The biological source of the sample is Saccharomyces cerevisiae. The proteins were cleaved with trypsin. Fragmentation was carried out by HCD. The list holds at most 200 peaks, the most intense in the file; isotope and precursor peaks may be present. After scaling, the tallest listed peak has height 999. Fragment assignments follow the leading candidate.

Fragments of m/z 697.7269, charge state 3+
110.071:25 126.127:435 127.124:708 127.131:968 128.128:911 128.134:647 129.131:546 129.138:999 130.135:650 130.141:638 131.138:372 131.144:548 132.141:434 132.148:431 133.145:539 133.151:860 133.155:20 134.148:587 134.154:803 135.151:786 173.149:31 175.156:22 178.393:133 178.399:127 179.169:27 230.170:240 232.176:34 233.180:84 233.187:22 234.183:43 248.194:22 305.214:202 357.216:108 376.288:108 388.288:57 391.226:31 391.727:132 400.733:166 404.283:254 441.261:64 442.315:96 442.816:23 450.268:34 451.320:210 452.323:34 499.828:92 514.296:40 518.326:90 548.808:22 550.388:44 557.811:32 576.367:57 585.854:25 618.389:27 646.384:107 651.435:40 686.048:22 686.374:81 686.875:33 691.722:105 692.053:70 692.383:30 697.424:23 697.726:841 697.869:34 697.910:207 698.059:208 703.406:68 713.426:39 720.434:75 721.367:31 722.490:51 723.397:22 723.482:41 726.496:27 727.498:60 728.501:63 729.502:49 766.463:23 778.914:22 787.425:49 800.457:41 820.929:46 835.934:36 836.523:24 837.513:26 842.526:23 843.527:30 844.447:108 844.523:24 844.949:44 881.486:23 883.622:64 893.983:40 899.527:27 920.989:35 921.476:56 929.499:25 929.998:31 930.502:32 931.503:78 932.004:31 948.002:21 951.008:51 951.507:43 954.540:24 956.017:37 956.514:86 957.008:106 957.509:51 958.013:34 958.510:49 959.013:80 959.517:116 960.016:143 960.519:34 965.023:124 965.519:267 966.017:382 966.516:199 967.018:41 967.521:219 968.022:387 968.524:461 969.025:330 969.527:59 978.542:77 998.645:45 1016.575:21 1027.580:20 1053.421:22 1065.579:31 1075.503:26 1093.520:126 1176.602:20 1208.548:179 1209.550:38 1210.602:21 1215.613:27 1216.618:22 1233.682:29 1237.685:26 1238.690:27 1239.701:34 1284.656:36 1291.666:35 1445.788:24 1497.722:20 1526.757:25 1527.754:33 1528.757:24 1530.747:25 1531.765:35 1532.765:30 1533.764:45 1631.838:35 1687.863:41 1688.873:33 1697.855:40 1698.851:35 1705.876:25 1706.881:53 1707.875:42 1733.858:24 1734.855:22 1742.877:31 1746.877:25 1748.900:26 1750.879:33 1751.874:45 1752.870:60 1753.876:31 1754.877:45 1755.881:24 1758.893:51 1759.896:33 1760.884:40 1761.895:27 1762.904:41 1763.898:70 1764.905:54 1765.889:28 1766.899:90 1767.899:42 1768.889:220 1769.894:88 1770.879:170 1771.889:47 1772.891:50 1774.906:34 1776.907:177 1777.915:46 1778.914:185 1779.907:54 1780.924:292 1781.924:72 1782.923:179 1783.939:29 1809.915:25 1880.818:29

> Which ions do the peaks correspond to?
- 451.320: y1 +K[TMTpro]
- 883.622: y2 +K[TMTpro]
- 442.315: y2²⁺
- 998.645: y3 +D
- 499.828: y3²⁺
- 585.854: y5²⁺ +GD
- 1445.788: y7 +GW[Dioxidation]
- 723.397: y7²⁺
- 787.425: y8²⁺ +Q
- 844.447: y9²⁺ +N
- 404.283: b1 +[TMTpro]-V
- 518.326: b2 +N
- 646.384: b3 +Q
- 703.406: b4 +G
- 921.476: b5 +W[Dioxidation]
- 1093.520: b7 +GD
- 1208.548: b8 +D
- 820.929: b9²⁺ +K[TMTpro]
- 778.914: y8-NH3²⁺
- 835.934: y9-NH3²⁺
- 686.374: b4-NH3
- 1075.503: b7-H2O
- 376.288: a1
- 618.389: a3
- 691.722: precursor-H2O³⁺
- 697.726: precursor³⁺
- 305.214: intact tag
- 126.127: reporter ion
- 127.124: reporter ion
- 127.131: reporter ion
- 128.128: reporter ion
- 128.134: reporter ion
- 129.131: reporter ion
- 129.138: reporter ion
- 130.135: reporter ion
- 130.141: reporter ion
- 131.138: reporter ion
- 131.144: reporter ion
- 132.141: reporter ion
- 132.148: reporter ion
- 133.145: reporter ion
- 133.151: reporter ion
- 133.155: reporter ion
- 134.148: reporter ion
- 134.154: reporter ion
- 135.151: reporter ion
- 442.816: y2²⁺ isotope
- 452.323: y1 isotope
- 692.053: precursor-H2O³⁺ isotope
- 692.383: precursor-H2O³⁺ 2nd isotope
- 698.059: precursor³⁺ isotope
- 844.949: y9²⁺ isotope
- 1209.550: b8 isotope

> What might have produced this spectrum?
[TMTpro]-VNQGW[Dioxidation]GDDK[TMTpro]K[TMTpro] [very likely]

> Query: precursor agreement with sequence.
The calculated m/z is 697.7265, so the error is +0.5 ppm.

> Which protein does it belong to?
Suppressor protein STM1 (STM1, P39015), residues 106 to 115.

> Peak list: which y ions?
y1, y2, y3, y5, y7, y8 and y9.